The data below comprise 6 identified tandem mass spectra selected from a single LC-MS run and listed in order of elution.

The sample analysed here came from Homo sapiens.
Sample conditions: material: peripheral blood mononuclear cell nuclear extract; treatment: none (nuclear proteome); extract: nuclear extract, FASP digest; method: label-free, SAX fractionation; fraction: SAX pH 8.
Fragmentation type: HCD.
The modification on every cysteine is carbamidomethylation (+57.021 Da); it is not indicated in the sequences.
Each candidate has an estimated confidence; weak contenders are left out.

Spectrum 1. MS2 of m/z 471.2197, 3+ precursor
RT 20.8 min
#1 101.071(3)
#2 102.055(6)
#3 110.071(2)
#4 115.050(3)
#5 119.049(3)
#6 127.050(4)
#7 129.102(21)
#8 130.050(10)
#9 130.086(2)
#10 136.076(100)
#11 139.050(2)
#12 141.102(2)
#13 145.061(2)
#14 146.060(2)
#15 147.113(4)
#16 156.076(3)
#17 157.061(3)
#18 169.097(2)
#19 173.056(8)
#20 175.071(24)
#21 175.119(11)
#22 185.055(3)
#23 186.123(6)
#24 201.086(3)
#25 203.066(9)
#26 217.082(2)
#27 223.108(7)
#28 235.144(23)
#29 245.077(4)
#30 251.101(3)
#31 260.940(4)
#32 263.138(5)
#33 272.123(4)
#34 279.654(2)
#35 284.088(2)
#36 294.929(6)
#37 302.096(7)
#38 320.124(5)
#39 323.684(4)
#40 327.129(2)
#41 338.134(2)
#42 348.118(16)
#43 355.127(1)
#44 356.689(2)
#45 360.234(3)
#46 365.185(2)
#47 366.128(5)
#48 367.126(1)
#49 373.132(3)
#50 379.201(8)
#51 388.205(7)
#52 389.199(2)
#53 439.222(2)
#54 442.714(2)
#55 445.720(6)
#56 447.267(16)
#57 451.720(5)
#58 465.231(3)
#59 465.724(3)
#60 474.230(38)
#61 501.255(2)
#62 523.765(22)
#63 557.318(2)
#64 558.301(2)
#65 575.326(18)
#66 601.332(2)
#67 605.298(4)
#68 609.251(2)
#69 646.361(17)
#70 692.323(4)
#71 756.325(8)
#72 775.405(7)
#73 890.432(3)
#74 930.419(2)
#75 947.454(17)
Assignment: DSYVGDEAQSKRG
Confidence: 99%
Matched peaks: 360.234 y3; 447.267 y4; 575.326 y5; 646.361 y6; 323.684 y6++; 775.405 y7; 388.205 y7++; 890.432 y8; 445.720 y8++; 947.454 y9; 474.230 y9++; 523.765 y10++; 605.298 y11++; 203.066 b2; 366.128 b3; 557.318 y5-H2O; 558.301 y5-NH3; 279.654 y5-NH3++; 379.201 y7-H2O++; 930.419 y9-NH3; 185.055 b2-H2O; 348.118 b3-H2O; 175.071 a2; 338.134 a3; 145.061 internal-GD-CO; 173.056 internal-GD; 201.086 internal-EA; 217.082 internal-DE-CO; 223.108 internal-SY-CO; 235.144 internal-YV-CO; 245.077 internal-DE; 251.101 internal-SY; 263.138 internal-YV; 272.123 internal-VGD; 284.088 internal-GDE-H2O; 302.096 internal-GDE; 373.132 internal-GDEA; 101.071 immonium Q; 102.055 immonium E; 136.076 immonium Y

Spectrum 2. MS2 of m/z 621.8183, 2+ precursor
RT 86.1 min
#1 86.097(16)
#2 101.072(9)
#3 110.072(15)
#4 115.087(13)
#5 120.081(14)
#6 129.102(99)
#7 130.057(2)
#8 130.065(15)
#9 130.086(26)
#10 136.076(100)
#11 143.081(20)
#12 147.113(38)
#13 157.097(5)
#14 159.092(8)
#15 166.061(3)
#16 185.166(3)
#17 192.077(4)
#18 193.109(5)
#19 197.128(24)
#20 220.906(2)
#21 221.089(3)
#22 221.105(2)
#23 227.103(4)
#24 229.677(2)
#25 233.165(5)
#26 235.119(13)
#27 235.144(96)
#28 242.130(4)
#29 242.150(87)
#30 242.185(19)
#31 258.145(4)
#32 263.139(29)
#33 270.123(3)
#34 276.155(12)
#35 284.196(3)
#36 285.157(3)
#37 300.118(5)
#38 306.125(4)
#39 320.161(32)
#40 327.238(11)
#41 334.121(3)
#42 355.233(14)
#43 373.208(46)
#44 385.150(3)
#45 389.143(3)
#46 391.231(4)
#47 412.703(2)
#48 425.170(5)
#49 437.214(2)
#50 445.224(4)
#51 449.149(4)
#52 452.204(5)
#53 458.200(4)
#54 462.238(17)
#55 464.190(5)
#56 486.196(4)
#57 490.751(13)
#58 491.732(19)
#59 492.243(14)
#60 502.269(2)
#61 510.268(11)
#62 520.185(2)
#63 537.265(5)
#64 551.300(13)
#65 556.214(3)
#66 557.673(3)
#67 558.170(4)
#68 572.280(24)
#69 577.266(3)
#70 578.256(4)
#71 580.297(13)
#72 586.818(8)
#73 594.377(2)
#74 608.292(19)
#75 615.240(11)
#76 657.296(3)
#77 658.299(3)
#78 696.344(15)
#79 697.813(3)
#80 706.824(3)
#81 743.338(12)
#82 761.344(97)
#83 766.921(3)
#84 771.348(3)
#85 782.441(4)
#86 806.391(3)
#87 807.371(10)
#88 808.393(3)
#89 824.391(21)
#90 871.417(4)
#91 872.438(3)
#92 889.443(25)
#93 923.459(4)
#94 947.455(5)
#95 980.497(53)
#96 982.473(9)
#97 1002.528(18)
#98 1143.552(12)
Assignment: VYGVQWHPEK
Confidence: 99%
Matched peaks: 147.113 y1; 276.155 y2; 373.208 y3; 510.268 y4; 696.344 y5; 824.391 y6; 412.703 y6++; 923.459 y7; 462.238 y7++; 980.497 y8; 490.751 y8++; 1143.552 y9; 572.280 y9++; 263.139 b2; 320.161 b3; 129.102 y1-H2O; 130.086 y1-NH3; 258.145 y2-H2O; 806.391 y6-H2O; 807.371 y6-NH3; 235.144 a2; 157.097 internal-GV; 227.103 internal-PE; 235.119 internal-HP; 285.157 internal-GVQ; 452.204 internal-QWH; 101.072 immonium Q; 110.072 immonium H; 136.076 immonium Y; 159.092 immonium W

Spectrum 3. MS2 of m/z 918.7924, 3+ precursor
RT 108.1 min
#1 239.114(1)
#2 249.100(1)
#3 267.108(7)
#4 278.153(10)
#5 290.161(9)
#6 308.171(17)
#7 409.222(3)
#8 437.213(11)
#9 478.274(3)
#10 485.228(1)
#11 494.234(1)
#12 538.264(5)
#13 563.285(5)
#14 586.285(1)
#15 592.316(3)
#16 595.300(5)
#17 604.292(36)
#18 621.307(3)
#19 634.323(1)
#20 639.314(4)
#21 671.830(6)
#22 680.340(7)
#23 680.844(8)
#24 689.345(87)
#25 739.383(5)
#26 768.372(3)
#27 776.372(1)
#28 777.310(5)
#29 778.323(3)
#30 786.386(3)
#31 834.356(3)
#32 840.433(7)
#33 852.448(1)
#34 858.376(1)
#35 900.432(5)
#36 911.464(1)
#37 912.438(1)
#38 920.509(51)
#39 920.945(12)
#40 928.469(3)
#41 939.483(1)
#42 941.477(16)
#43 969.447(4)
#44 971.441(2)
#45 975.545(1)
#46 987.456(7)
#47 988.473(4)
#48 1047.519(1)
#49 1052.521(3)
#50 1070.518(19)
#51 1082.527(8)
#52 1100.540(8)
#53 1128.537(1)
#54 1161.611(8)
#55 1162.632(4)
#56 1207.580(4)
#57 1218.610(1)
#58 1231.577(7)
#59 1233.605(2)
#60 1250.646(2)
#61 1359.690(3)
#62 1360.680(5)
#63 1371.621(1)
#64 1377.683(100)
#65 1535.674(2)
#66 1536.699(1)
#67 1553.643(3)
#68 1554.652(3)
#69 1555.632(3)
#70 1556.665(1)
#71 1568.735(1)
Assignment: AIFQPSFLGIESSGIHETTFNSIMK
Confidence: 90%
Matched peaks: 278.153 y2; 478.274 y4; 592.316 y5; 739.383 y6; 840.433 y7; 941.477 y8; 1070.518 y9; 1207.580 y10; 604.292 y10++; 689.345 y12++; 776.372 y14++; 1052.521 y9-H2O; 680.340 y12-H2O++; 1047.519 y19-NH3++; 1359.690 b13-H2O; 1360.680 b13-NH3; 239.114 internal-HE-CO; 249.100 internal-HE-H2O; 267.108 internal-HE; 308.171 internal-GIH; 437.213 internal-GIHE; 680.844 y12-H2O++ 13C

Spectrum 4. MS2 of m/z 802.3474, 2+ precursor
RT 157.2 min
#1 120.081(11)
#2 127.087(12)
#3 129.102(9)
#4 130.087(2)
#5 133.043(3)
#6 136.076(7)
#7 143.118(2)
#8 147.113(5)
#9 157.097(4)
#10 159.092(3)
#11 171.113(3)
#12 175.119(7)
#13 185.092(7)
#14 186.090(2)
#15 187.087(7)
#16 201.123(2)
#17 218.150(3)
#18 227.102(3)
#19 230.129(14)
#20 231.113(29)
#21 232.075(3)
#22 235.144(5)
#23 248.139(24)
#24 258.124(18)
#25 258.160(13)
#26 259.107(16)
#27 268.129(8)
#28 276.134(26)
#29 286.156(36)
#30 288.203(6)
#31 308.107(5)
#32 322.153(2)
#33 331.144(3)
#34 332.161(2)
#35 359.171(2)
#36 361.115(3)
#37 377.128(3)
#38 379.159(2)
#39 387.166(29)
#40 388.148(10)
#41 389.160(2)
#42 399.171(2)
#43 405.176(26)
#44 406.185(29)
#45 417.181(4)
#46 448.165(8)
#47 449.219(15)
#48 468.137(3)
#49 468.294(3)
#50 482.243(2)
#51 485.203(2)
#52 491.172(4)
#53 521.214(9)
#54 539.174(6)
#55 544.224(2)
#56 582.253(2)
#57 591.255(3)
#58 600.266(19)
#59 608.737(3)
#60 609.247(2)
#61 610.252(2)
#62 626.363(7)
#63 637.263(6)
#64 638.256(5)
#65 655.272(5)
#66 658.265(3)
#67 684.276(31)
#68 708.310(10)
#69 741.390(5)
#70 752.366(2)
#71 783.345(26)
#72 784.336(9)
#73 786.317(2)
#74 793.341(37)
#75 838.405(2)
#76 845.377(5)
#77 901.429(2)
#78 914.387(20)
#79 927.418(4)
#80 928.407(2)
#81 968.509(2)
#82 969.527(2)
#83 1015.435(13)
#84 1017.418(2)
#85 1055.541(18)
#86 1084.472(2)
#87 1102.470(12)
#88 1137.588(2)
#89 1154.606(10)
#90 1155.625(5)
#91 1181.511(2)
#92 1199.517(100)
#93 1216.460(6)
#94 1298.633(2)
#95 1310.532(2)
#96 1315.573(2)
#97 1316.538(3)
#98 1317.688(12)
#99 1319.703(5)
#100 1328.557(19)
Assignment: QFEPSTMVYDACR
Confidence: 99%
Matched peaks: 175.119 y1; 406.185 y3; 521.214 y4; 684.276 y5; 783.345 y6; 914.387 y7; 1015.435 y8; 1102.470 y9; 1199.517 y10; 600.266 y10++; 1328.557 y11; 276.134 b2; 405.176 b3; 389.160 y3-NH3; 1181.511 y10-H2O; 591.255 y10-H2O++; 258.124 b2-H2O; 259.107 b2-NH3; 387.166 b3-H2O; 388.148 b3-NH3; 485.203 b4-NH3; 248.139 a2; 793.341 precursor-H2O++; 157.097 internal-PS-CO; 185.092 internal-PS; 227.102 internal-EP; 232.075 internal-AC; 332.161 internal-TMV; 417.181 internal-PSTM; 120.081 immonium F; 133.043 immonium C(cam); 136.076 immonium Y

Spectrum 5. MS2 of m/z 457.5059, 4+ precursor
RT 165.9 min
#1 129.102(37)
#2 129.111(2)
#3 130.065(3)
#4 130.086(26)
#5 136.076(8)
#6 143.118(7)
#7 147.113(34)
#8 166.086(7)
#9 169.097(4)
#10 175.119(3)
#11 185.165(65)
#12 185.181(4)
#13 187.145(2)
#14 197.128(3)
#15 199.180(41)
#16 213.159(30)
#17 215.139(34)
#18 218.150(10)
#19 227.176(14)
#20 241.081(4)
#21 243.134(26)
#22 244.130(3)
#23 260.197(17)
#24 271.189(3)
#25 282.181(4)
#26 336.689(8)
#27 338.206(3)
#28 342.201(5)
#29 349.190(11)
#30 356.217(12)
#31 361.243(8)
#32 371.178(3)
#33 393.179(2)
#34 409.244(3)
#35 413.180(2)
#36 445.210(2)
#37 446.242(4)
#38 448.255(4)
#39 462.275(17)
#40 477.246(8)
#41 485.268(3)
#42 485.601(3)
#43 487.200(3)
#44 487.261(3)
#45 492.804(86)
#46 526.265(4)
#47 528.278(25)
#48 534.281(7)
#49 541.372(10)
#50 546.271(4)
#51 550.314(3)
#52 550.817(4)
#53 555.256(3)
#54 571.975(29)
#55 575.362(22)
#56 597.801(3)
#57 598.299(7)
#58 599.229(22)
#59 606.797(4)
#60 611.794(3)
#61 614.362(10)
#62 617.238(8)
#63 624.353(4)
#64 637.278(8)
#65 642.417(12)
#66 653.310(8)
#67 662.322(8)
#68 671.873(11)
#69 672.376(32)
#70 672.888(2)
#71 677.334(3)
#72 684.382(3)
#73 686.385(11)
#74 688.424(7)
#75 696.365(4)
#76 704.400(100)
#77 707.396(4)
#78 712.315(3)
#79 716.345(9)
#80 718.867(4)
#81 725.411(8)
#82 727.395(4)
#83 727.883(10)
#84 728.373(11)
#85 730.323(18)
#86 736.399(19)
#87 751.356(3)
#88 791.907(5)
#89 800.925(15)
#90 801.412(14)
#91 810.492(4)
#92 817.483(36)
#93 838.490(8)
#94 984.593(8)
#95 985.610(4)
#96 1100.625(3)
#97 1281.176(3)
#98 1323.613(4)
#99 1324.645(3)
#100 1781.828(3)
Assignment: ILEEDKDWRPAITIK
Confidence: 99%
Matched peaks: 147.113 y1; 260.197 y2; 361.243 y3; 642.417 y6; 984.593 y8; 492.804 y8++; 550.314 y9++; 614.362 y10++; 671.873 y11++; 448.255 y11+++; 736.399 y12++; 800.925 y13++; 534.281 y13+++; 571.975 y14+++; 227.176 b2; 356.217 b3; 485.268 b4; 728.373 b6; 677.334 b11++; 129.102 y1-H2O; 130.086 y1-NH3; 727.395 y12-H2O++; 727.883 y12-NH3++; 791.907 y13-H2O++; 338.206 b3-H2O; 199.180 a2; 282.181 internal-PAI; 487.200 internal-LEED; 550.817 y9++ 13C

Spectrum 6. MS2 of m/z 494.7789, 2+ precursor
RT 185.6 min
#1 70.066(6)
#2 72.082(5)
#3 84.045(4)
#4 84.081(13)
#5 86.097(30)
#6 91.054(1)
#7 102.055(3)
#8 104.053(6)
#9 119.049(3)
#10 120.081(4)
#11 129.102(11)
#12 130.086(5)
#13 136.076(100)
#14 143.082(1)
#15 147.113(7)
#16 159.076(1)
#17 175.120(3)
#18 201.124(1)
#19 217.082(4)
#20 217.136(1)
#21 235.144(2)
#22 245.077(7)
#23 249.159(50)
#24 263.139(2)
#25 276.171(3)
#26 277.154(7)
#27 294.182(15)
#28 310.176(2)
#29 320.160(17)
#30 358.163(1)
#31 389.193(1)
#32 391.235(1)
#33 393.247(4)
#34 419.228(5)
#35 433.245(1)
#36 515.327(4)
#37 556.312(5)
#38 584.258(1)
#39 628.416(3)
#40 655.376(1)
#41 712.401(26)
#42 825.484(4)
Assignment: YLGVYVFK
Confidence: 99%
Matched peaks: 147.113 y1; 294.182 y2; 393.247 y3; 556.312 y4; 655.376 y5; 712.401 y6; 825.484 y7; 277.154 b2; 433.245 b4; 129.102 y1-H2O; 130.086 y1-NH3; 276.171 y2-H2O; 249.159 a2; 235.144 internal-VY-CO; 263.139 internal-VY; 320.160 internal-GVY; 419.228 internal-GVYV; 72.082 immonium V; 84.081 immonium K-NH3; 86.097 immonium L/I; 120.081 immonium F; 136.076 immonium Y